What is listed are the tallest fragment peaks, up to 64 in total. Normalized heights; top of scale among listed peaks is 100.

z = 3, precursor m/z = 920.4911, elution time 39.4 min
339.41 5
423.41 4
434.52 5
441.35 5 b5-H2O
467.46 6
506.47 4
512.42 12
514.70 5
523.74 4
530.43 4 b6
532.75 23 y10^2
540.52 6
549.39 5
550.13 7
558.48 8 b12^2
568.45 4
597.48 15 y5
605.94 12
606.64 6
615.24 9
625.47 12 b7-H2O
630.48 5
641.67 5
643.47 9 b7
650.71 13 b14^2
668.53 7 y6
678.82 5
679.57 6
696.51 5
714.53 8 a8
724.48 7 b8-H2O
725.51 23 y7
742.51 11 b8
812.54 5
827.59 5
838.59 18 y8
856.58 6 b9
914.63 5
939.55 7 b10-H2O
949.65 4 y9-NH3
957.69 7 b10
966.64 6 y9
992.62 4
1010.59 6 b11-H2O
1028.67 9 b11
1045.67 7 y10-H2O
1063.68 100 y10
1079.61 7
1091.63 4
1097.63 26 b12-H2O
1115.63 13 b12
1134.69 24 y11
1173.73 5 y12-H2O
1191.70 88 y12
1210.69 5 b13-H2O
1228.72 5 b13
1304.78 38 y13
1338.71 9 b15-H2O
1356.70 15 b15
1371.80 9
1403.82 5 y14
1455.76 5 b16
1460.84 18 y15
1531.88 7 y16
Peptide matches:
#1 EQGSGAIVNTASLAGVIGAPQLGAYSLSK - firm, 99%
PTMs: none | Elemental formula: C120H199N33O41 | Precursor mass error: +0.5 ppm | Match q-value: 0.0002 | Residues the ladder does not order: E1-A6, Y25-K29

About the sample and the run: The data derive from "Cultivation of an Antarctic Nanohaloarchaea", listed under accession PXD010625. Cell pellet bead-beaten in RIPA buffer; proteins separated on 3-8% Tris-acetate gel, silver-stained, sliced by size range, reduced, alkylated, trypsin-digested in gel; nanoLC-MS/MS on Orbitrap Fusion Lumos. Sample details: run type: fraction series; organism: Candidatus Nanohaloarchaeum antarcticus with Halorubrum lacusprofundi (enrichment co-culture); material: cells (whole cell protein extract); extract: SDS-PAGE gel slice, in-gel trypsin digest; fraction: gel slice below 52 kDa. enzyme=trypsin. Mass spectrometer: Orbitrap Fusion Lumos. Fragments were measured at unit resolution, so match them within 0.5 m/z.